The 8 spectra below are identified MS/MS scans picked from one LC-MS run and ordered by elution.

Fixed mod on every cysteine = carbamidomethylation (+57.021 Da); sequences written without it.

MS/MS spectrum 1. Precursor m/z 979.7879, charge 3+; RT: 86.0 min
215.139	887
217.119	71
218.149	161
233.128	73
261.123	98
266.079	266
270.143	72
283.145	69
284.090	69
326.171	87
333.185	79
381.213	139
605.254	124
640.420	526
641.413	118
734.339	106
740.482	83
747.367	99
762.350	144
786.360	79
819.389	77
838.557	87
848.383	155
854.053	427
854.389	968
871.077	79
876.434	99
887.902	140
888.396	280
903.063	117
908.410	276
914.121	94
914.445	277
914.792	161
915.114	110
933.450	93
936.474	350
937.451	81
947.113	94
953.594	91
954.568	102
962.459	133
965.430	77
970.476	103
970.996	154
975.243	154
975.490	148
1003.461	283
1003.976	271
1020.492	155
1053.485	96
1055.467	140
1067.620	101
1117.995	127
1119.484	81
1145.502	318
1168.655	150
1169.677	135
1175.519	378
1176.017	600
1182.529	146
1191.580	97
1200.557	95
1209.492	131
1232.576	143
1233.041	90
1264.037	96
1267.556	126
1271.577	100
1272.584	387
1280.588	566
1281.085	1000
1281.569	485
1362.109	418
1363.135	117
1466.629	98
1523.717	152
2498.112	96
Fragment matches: y2 = 218.15, y3 = 381.21, y7 = 819.39, y9 = 1020.49, y11 = 1272.58, y14 = 1523.72, y14^2+ = 762.35, y16^2+ = 887.90, y17^2+ = 937.45, y19^2+ = 1053.49, y20^2+ = 1118.00, y21^2+ = 1175.52, y23^2+ = 1280.59, y23^3+ = 854.05, y24^2+ = 1362.11, y24^3+ = 908.41, b2 = 215.14, b8 = 933.45, y9-NH3 = 1003.46, y23-H2O^2+ = 1271.58, internal PID = 326.17, y23^3+ 13C = 854.39, y16^2+ 13C = 888.40, y21^2+ 13C = 1176.02, y23^2+ 13C = 1281.09
Rank 1: TIYPIDETMVHNGPPHDSNFGYAYAK
Confidence: 99%

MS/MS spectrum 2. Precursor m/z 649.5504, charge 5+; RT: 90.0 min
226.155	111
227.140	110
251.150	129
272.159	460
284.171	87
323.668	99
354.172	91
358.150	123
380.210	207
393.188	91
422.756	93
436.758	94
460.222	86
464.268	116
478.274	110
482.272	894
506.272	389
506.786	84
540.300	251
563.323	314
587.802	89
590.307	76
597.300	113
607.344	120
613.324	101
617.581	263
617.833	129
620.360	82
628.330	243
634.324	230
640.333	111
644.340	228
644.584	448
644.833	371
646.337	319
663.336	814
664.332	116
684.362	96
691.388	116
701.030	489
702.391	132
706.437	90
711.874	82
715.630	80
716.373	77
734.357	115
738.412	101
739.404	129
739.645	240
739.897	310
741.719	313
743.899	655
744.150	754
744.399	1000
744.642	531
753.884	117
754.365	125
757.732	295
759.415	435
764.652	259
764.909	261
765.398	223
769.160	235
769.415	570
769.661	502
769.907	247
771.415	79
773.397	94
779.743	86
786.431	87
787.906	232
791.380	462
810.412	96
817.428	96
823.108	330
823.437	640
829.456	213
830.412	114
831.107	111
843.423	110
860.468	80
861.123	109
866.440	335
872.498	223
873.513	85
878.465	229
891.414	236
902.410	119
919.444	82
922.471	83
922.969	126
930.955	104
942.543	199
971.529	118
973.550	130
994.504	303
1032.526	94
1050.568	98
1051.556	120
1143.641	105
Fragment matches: y2 = 284.17, y4 = 482.27, y5 = 597.30, y6 = 734.36, y7 = 791.38, y8 = 919.44, y8^2+ = 460.22, y9 = 1032.53, y11^2+ = 587.80, y17^2+ = 922.47, y18^3+ = 634.32, y19^2+ = 994.50, y19^3+ = 663.34, y20^3+ = 701.03, y22^3+ = 757.73, y24^3+ = 823.11, b3 = 272.16, b7 = 664.33, b10 = 973.55, b12 = 1143.64, b20^2+ = 971.53, y4-H2O = 464.27, y8-NH3 = 902.41, b7-H2O = 646.34, b7-H2O^2+ = 323.67, b8-H2O = 759.42, b8-H2O^2+ = 380.21, b10-H2O^2+ = 478.27, b11-H2O^2+ = 506.79, b12-H2O^2+ = 563.32, internal PTGH = 393.19, internal PTGHL = 506.27, y24^3+ 13C = 823.44, y17^2+ 13C = 922.97
Rank 1: GLTPTGHLPVGLLSGGKQEVQAALQGHDPTHK
Confidence: 99%

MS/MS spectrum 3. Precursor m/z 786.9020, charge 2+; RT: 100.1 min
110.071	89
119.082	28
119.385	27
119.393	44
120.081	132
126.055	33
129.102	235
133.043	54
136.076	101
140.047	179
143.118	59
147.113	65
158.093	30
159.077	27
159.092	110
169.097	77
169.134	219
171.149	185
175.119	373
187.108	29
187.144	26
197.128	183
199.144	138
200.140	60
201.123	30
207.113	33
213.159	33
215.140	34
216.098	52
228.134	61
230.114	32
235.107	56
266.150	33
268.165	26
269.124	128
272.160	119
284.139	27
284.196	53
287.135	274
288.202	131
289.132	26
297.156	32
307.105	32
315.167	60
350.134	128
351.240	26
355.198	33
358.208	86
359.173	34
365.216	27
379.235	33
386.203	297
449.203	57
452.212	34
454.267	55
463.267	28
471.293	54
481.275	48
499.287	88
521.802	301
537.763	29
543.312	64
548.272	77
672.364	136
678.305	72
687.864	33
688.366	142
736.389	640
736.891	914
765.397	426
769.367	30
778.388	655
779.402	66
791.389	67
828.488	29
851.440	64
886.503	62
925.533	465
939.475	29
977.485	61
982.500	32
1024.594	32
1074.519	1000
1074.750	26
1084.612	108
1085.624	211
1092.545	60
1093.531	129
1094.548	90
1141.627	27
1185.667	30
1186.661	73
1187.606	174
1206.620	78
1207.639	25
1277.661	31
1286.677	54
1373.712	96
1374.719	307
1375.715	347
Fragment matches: y1 = 175.12, y6 = 678.31, y7 = 791.39, y9 = 1074.52, y9^2+ = 537.76, y10 = 1187.61, y11 = 1286.68, b2 = 159.08, b3 = 287.14, b4 = 386.20, b5 = 499.29, y1-NH3 = 158.09, b3-H2O = 269.12, b5-H2O = 481.28, b7-NH3 = 765.40, a4 = 358.21, a5 = 471.29, p-NH3^2+ = 778.39, internal SQV-H2O = 297.16, internal SQV = 315.17, W immonium = 159.09
Rank 1: ASQVLPWLSSAEER
Confidence: 99%

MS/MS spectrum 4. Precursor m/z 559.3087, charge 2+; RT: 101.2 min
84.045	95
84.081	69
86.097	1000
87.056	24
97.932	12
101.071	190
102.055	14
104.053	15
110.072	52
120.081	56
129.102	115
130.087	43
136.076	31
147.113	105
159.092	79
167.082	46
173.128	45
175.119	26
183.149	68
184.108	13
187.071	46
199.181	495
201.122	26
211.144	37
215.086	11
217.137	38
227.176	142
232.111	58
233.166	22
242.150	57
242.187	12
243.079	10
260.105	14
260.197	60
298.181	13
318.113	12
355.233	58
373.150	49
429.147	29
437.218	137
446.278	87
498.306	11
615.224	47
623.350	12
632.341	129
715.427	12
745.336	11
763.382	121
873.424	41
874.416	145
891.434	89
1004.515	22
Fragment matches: y1 = 147.11, y2 = 260.20, y3 = 446.28, y5 = 632.34, y6 = 763.38, y7 = 891.43, y8 = 1004.52, b2 = 227.18, b3 = 355.23, y1-H2O = 129.10, y1-NH3 = 130.09, y2-H2O = 242.19, y7-H2O = 873.42, y7-NH3 = 874.42, y7-H2O^2+ = 437.22, a2 = 199.18, internal GE = 187.07, internal QM-CO = 232.11, internal LQ = 242.15, internal QM = 260.11, internal MGE = 318.11, internal GEW = 373.15, E-H2O immonium = 84.05, K-NH3 immonium = 84.08, L/I immonium = 86.10, Q immonium = 101.07, E immonium = 102.06, M immonium = 104.05, W immonium = 159.09
Rank 1: LLQMGEWLK
Confidence: 99%

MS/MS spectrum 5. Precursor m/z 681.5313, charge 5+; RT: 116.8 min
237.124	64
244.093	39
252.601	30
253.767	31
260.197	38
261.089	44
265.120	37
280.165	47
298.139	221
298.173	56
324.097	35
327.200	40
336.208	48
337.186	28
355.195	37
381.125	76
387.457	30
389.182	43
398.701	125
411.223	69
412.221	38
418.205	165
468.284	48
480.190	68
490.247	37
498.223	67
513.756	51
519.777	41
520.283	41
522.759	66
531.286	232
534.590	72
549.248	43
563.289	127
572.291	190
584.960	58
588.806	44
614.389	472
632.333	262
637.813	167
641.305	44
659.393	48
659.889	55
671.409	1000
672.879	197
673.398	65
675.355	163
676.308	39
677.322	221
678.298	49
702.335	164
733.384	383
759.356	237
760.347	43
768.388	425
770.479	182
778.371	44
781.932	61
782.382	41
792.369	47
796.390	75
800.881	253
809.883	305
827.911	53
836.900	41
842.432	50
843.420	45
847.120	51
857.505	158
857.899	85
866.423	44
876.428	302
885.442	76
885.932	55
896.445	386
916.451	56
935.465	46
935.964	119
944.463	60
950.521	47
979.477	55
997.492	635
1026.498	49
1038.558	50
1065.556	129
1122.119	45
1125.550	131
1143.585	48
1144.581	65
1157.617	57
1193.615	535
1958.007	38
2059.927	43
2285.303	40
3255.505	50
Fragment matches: y3 = 418.21, y4 = 531.29, y5 = 632.33, y6 = 733.38, y7 = 896.45, y8 = 997.49, y10 = 1193.62, y11^2+ = 677.32, y14^2+ = 836.90, b7 = 796.39, b7^2+ = 398.70, b9^2+ = 522.76, b10 = 1143.59, b10^2+ = 572.29, b11^2+ = 637.81, b12^2+ = 702.34, b13^2+ = 759.36, b14^2+ = 809.88, b15^2+ = 866.42, b17^2+ = 944.46, y8-H2O = 979.48, y8-H2O^2+ = 490.25, y10-NH3^2+ = 588.81, y14-H2O^2+ = 827.91, b7-H2O = 778.37, b9-H2O = 1026.50, b9-H2O^2+ = 513.76, b10-H2O^2+ = 563.29, b14-H2O^2+ = 800.88, b15-NH3^2+ = 857.90, b17-H2O^2+ = 935.47, b17-NH3^2+ = 935.96, internal TY-CO = 237.12, internal EN = 244.09, internal ME = 261.09, internal TY = 265.12, internal PVT-H2O = 280.17, internal PVT = 298.17, internal GYC = 381.13, internal VGYC = 480.19, b10 13C = 1144.58
Rank 1: TKHENSVFTVMENTLVGYCPVTYTTLNER
Confidence: 99%

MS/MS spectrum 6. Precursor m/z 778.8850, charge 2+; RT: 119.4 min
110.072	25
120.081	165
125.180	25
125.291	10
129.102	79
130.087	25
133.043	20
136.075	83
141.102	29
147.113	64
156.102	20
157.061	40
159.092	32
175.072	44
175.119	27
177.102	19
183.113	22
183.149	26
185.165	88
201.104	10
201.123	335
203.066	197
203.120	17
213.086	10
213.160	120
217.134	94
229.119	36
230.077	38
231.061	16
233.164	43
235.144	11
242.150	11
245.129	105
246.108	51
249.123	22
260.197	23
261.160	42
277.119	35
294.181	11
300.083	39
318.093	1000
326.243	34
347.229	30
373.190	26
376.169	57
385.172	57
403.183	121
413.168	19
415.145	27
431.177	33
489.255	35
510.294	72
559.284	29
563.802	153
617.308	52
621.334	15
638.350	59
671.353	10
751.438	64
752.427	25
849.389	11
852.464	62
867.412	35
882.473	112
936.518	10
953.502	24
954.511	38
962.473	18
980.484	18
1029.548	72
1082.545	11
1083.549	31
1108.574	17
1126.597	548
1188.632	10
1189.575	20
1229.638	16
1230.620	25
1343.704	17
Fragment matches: y1 = 147.11, y2 = 260.20, y3 = 347.23, y4 = 510.29, y5 = 638.35, y6 = 751.44, y7 = 882.47, y8 = 1029.55, y9 = 1126.60, y9^2+ = 563.80, b2 = 203.07, b3 = 318.09, b4 = 431.18, y1-H2O = 129.10, y1-NH3 = 130.09, b3-H2O = 300.08, b4-H2O = 413.17, a2 = 175.07, a4 = 403.18, internal SL-H2O = 183.11, internal SL = 201.12, internal PF-CO = 217.13, internal DI = 229.12, internal DD = 231.06, internal LQ = 242.15, internal PF = 245.13, internal MLQ = 373.19, internal PFM = 376.17, internal IPFM = 489.26, internal PFMLQ = 617.31, F immonium = 120.08, Y immonium = 136.08
Rank 1: SDDIPFMLQYSLK
Confidence: 99%

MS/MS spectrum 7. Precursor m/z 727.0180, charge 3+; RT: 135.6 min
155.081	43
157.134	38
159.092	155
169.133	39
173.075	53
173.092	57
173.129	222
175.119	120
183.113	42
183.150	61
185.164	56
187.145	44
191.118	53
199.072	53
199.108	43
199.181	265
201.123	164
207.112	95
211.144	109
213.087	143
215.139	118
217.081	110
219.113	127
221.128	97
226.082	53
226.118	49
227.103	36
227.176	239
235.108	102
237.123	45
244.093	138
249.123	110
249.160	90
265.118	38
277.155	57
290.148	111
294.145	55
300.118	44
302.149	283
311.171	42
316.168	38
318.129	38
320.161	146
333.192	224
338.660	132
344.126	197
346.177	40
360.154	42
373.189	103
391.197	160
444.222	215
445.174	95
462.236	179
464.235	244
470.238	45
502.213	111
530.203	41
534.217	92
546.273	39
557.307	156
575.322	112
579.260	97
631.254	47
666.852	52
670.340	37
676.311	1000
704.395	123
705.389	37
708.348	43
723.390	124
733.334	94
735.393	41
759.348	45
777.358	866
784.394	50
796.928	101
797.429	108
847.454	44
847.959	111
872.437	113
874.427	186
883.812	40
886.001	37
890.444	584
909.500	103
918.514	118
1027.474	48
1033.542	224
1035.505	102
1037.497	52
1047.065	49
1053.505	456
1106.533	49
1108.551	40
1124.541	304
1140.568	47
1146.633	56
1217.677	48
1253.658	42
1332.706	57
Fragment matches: y2 = 333.19, y3 = 464.24, y4 = 579.26, y5 = 676.31, y5^2+ = 338.66, y6 = 777.36, y7 = 890.44, y8 = 1053.51, y9 = 1124.54, y12^2+ = 759.35, b2 = 173.09, b3 = 320.16, b4 = 391.20, b5 = 462.24, b6 = 575.32, y2-NH3 = 316.17, y7-H2O = 872.44, y8-H2O = 1035.51, y9-H2O = 1106.53, b2-H2O = 155.08, b3-H2O = 302.15, b4-H2O = 373.19, b5-H2O = 444.22, b6-H2O = 557.31, b9-H2O = 874.43, b10-H2O = 1037.50, internal IS-CO = 173.13, internal IS-H2O = 183.11, internal LT-CO = 187.15, internal FA-CO = 191.12, internal SE-H2O = 199.07, internal TP = 199.11, internal IS = 201.12, internal YA-CO = 207.11, internal PD = 213.09, internal LT = 215.14, internal SE = 217.08, internal FA = 219.11, internal TF-CO = 221.13, internal YA = 235.11, internal TY-CO = 237.12, internal TF = 249.12, internal YL-CO = 249.16, internal TY = 265.12, internal YL = 277.16, internal FAA = 290.15, internal MW = 318.13, internal PDM = 344.13, internal TPDM = 445.17, internal PDMW = 530.20, W immonium = 159.09
Rank 1: ATFAAISETYAYLTPDMWK
Confidence: 99%

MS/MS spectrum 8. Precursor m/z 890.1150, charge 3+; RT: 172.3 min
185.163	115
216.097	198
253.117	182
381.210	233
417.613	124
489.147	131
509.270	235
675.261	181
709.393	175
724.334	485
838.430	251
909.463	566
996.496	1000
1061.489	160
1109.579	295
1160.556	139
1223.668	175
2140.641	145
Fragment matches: y3 = 381.21, y5 = 509.27, y7 = 709.39, y8 = 838.43, y9 = 909.46, y10 = 996.50, y11 = 1109.58, b8 = 675.26, b12 = 1061.49, b13 = 1160.56, internal SQ = 216.10
Rank 1: DGSSGDGVTTALVSQALLSAESIAGSFK
Confidence: 90%

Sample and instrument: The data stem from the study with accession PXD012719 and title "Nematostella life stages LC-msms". Source organism: Nematostella vectensis. Digestion was done with trypsin. Run on Q Exactive, fragmented with HCD.